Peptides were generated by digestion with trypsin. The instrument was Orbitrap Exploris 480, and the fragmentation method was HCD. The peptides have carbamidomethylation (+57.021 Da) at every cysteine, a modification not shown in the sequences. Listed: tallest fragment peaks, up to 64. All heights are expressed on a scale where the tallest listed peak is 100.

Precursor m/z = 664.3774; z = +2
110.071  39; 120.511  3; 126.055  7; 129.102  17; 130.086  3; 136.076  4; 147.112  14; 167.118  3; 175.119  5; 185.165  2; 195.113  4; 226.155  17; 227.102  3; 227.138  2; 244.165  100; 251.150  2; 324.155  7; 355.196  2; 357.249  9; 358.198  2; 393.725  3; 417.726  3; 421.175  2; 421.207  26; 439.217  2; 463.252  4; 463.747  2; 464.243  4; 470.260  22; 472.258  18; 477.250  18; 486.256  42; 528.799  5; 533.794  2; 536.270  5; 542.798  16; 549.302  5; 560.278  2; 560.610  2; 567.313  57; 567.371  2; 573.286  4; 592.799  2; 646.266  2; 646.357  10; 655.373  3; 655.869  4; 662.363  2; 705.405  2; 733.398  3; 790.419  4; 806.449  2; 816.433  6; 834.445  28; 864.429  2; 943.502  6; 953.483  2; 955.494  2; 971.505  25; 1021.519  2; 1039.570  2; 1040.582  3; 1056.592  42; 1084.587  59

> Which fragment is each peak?
y1 +K = 147.11 | y2 +P = 244.17 | y3 +L = 357.25 | b5 = 662.36 | b6 +A = 733.40 | b7 +T = 834.45 | b7++ = 417.73 | b8 +H = 971.51 | b8++ = 486.26 | b9 +L = 1084.59 | b9++ = 542.80 | y1-H2O = 129.10 | y1-NH3 = 130.09 | y2-H2O = 226.16 | y2-NH3 = 227.14 | b6-H2O++ = 358.20 | b7-H2O = 816.43 | b8-H2O++ = 477.25 | b9-H2O++ = 533.79 | a6 = 705.41 | a7 = 806.45 | a9 = 1056.59 | precursor-H2O++ = 655.37 | precursor-NH3++ = 655.87 | internal HL = 251.15 | immonium H = 110.07 | immonium Y = 136.08

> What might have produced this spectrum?
RIYQTATHLPK, near certain

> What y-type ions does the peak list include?
y1, y2 and y3.